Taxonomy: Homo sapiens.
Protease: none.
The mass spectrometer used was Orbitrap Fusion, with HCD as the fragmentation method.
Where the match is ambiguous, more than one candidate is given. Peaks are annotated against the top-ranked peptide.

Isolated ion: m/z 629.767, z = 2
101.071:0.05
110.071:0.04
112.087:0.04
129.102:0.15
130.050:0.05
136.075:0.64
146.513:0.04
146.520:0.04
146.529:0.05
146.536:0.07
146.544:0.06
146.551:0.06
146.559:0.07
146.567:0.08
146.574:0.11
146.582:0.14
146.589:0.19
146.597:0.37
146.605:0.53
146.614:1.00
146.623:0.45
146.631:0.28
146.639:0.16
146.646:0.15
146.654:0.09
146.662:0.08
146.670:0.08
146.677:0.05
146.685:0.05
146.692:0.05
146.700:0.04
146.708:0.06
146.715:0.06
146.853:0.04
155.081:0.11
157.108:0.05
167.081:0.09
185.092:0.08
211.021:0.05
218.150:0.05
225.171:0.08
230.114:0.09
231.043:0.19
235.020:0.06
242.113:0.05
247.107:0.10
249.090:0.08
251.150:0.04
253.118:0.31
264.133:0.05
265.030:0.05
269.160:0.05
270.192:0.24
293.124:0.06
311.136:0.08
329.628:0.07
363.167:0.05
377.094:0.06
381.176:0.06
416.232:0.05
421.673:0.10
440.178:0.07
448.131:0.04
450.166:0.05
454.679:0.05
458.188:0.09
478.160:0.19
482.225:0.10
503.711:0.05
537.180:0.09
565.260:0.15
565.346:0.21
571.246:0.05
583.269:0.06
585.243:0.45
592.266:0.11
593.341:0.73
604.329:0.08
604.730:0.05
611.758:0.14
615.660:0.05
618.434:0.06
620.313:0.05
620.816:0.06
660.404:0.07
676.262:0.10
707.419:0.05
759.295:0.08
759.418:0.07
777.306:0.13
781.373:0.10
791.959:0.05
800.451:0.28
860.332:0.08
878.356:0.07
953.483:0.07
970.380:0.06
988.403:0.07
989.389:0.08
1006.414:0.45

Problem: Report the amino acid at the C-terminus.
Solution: Alanine (A).

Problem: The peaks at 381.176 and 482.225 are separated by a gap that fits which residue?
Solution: Gap of 101.049 observed, consistent with residue mass 101.048 for threonine (T).

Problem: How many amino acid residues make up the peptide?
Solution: 11 residues.

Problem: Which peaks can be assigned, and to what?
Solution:
y2	253.118
y3	381.176
y4	482.225
y5	583.269
y7	781.373
b2	249.090
b4	478.160
b6	676.262
b7	777.306
b8	878.356
b9	1006.414
y3-H2O	363.167
y5-H2O	565.260
b2-CH4SO	185.092
b7-H2O	759.295
b9-H2O	988.403
b9-NH3	989.389
a4	450.166
imm Q	101.071
imm Y	136.075

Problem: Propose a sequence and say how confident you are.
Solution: TM[Oxidation]DNPTTTQYA
P(correct): 0.99

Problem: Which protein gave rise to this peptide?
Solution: Dynein light chain roadblock-type 1 (DYNLRB1, Q9NP97), residues 33 to 43.

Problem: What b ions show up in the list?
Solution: b2, b4, b6, b7, b8 and b9.

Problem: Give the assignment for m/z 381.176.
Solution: The peak at m/z 381.176 is the ion y3, which here means the last 3 residues (QYA), charge 1+.

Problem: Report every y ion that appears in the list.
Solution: y2, y3, y4, y5 and y7.